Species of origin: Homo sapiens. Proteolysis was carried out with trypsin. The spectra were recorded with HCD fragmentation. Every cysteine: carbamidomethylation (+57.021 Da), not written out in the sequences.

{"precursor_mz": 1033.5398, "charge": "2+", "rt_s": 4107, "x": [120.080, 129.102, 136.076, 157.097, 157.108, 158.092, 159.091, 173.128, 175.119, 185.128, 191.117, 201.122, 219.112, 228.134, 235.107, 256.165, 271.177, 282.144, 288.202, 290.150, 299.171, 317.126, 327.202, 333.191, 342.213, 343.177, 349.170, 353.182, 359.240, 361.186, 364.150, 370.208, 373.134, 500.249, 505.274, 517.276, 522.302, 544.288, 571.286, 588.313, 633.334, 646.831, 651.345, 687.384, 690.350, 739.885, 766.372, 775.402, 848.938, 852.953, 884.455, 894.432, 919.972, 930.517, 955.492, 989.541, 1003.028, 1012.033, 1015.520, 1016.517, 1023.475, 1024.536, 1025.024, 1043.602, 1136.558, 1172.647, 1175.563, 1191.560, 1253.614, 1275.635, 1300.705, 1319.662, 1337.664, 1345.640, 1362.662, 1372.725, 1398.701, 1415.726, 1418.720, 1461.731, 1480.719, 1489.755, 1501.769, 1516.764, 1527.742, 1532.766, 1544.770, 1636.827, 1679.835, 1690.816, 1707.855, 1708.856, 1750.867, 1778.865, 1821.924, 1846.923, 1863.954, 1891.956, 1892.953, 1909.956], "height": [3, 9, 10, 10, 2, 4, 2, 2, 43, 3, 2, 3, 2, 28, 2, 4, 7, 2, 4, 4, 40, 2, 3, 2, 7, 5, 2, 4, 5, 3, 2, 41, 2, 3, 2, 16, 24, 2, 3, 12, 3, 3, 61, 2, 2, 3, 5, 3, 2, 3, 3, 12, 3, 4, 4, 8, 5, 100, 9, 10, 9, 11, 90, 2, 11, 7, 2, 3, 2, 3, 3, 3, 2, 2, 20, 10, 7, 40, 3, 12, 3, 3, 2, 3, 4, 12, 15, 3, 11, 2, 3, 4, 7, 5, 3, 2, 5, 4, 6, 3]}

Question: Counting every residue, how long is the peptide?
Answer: It has 18 residues.

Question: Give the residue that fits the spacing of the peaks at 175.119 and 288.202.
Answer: With a residue mass of 113.084, leucine or isoleucine (L/I) matches the gap of 113.083.

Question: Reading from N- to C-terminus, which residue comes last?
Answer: Residue: arginine (R).

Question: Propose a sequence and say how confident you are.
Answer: (+43.01)-LAAAFAVSRLEQDEYALR (99%)

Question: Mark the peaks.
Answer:
ion	m/z
y(1)	175.119
y(2)	288.202
y(3)	359.240
y(4)	522.302
y(5)	651.345
y(6)	766.372
y(7)	894.432
y(8)	1023.475
y(9)	1136.558
y(10)++	646.831
y(11)++	690.350
y(12)++	739.885
y(13)++	775.402
y(14)++	848.938
y(15)++	884.455
y(16)++	919.972
y(17)++	955.492
b(1)	157.097
b(2)	228.134
b(3)	299.171
b(4)	370.208
b(5)	517.276
b(6)	588.313
b(7)	687.384
b(9)	930.517
b(10)	1043.602
b(11)	1172.647
b(12)	1300.705
b(13)	1415.726
b(14)	1544.770
b(16)	1778.865
b(17)	1891.956
y(1)-H2O	157.108
y(1)-NH3	158.092
y(3)-NH3	342.213
y(4)-NH3	505.274
y(5)-H2O	633.334
y(10)-NH3	1275.635
y(11)-NH3	1362.662
y(12)-NH3	1461.731
y(13)-NH3	1532.766
y(14)-NH3	1679.835
y(15)-NH3	1750.867
y(16)-NH3	1821.924
y(17)-NH3	1892.953
b(13)-NH3	1398.701
b(14)-NH3	1527.742
b(15)-NH3	1690.816
a(1)	129.102
a(3)	271.177
a(17)	1863.954
parent-H2O++	1024.536
parent-NH3++	1025.024
int AL	185.128
int AF-CO	191.117
int AF	219.112
int YA	235.107
int AAF	290.150
int AAAF	361.186
int EYA	364.150
int EQD	373.134
imm(F)	120.080
imm(Y)	136.076

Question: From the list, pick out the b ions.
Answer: b1, b2, b3, b4, b5, b6, b7, b9, b10, b11, b12, b13, b14, b16 and b17.

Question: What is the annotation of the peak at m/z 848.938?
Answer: The ion y(14)++ gives the peak at m/z 848.938; it corresponds to the last 14 residues (FAVSRLEQDEYALR), charge 2+.